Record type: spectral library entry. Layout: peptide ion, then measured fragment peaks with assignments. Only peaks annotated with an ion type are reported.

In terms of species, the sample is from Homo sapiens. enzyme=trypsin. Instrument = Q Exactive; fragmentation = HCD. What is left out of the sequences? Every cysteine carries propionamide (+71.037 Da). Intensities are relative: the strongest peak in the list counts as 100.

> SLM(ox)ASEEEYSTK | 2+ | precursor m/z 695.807
102.056(4) = imm. E,
129.103(23) = y(1)-H2O,
130.087(15) = y(1)-NH3,
136.076(10) = imm. Y,
147.113(24) = y(1),
173.129(100) = a(2),
191.086(22) = int(M(ox)A-CO),
201.124(30) = b(2),
219.080(26) = int(M(ox)A),
230.150(2) = y(2)-H2O,
248.161(12) = y(2),
259.094(4) = int(EE),
261.128(3) = int(LM(ox)),
284.163(6) = b(3)-CH4SO,
288.104(3) = int(M(ox)AS-H2O),
306.113(6) = int(M(ox)AS),
330.149(3) = b(3)-H2O,
335.193(27) = y(3),
346.124(3) = int(SEE),
348.160(19) = b(3),
355.200(3) = b(4)-CH4SO,
419.197(4) = b(4),
475.169(3) = int(SEEE),
498.258(23) = y(4),
563.752(21) = y(10)-CH4SO++,
586.745(5) = y(10)-H2O++,
595.748(5) = y(10)++,
609.286(3) = y(5)-H2O,
627.302(17) = y(5),
663.807(11) = parent-CH4SO++,
756.344(17) = y(6),
867.376(3) = y(7)-H2O,
885.386(24) = y(7),
954.408(7) = y(8)-H2O,
972.420(50) = y(8),
1025.449(6) = y(9)-H2O,
1043.456(52) = y(9),
1126.495(18) = y(10)-CH4SO,
1190.493(14) = y(10)
ID confidence: 99%

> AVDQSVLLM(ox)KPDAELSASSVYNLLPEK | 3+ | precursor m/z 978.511
213.087(5) = int(PD),
216.097(5) = int(QS),
227.103(14) = int(PE),
244.092(15) = int(DQ),
258.146(7) = a(3),
261.126(5) = int(LM(ox)),
278.113(5) = int(YN),
284.124(9) = int(PDA),
286.140(9) = b(3),
313.114(6) = int(DQS-H2O),
331.124(6) = int(DQS),
343.162(5) = int(VDQ),
355.197(6) = y(3)-H2O,
373.208(100) = y(3),
389.221(4) = int(LM(ox)K),
391.196(7) = int(YNL),
413.166(7) = int(PDAE),
414.199(7) = b(4),
483.218(9) = b(5)-H2O,
486.294(20) = y(4),
501.231(11) = b(5),
526.250(5) = int(PDAEL),
582.289(9) = b(6)-H2O,
599.380(5) = y(5),
600.299(5) = b(6),
654.343(6) = y(12)++,
695.375(4) = b(7)-H2O,
826.480(4) = b(8),
876.486(20) = y(7),
973.509(5) = b(9),
975.553(7) = y(8),
1054.540(5) = y(19)++,
1062.582(15) = y(9),
1149.620(21) = y(10),
1167.616(8) = y(21)++,
1220.654(13) = y(11),
1307.685(23) = y(12),
1420.777(8) = y(13),
1513.763(5) = b(14),
1832.931(13) = y(17)
ID confidence: 99%

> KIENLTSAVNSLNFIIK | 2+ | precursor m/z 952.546
147.113(100) = y(1),
258.145(24) = int(SAV),
260.197(66) = y(2),
357.178(38) = int(IEN),
371.230(30) = b(3),
373.281(24) = y(3),
468.247(35) = b(4)-NH3,
520.350(24) = y(4),
570.305(24) = b(11)-H2O++,
579.315(30) = b(11)++,
598.355(25) = b(5),
634.393(25) = y(5),
766.407(49) = b(14)++,
857.473(26) = b(8),
948.555(39) = y(8),
1047.609(24) = y(9),
1118.676(27) = y(10),
1205.699(57) = y(11),
1306.746(86) = y(12),
1384.755(28) = b(13),
1533.855(25) = y(14),
1662.916(27) = y(15)
ID confidence: 99%

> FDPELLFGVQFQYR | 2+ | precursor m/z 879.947
136.076(67) = imm. Y,
158.092(10) = y(1)-NH3,
175.119(46) = y(1),
340.187(70) = int(PEL),
453.272(14) = int(PELL),
602.287(15) = b(5),
613.308(12) = y(4),
715.357(11) = b(6),
741.367(25) = y(5),
840.435(13) = y(6),
897.457(80) = y(7),
1044.530(100) = y(8),
1157.619(59) = y(9),
1270.702(18) = y(10),
1399.718(13) = y(11)
ID confidence: 99%

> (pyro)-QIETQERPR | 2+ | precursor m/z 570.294
84.045(31) = a(1),
86.097(58) = imm. L/I,
101.072(40) = imm. Q,
102.056(84) = imm. E,
112.087(34) = imm. R-NH3,
175.119(58) = y(1),
197.129(84) = a(2),
225.124(36) = b(2),
230.113(23) = int(TQ),
255.145(25) = y(2)-NH3,
272.172(100) = y(2),
354.167(32) = b(3),
359.159(12) = int(ETQ),
385.204(13) = y(6)-NH3++,
393.715(71) = y(6)++,
411.247(26) = y(3)-NH3,
428.274(35) = y(3),
437.204(14) = b(4)-H2O,
455.213(23) = b(4),
540.293(55) = y(4)-NH3,
561.291(30) = parent-H2O++,
561.788(32) = parent-H2O++ iso1,
668.347(50) = y(5)-NH3,
769.397(46) = y(6)-NH3,
868.417(29) = b(7)
ID confidence: 99%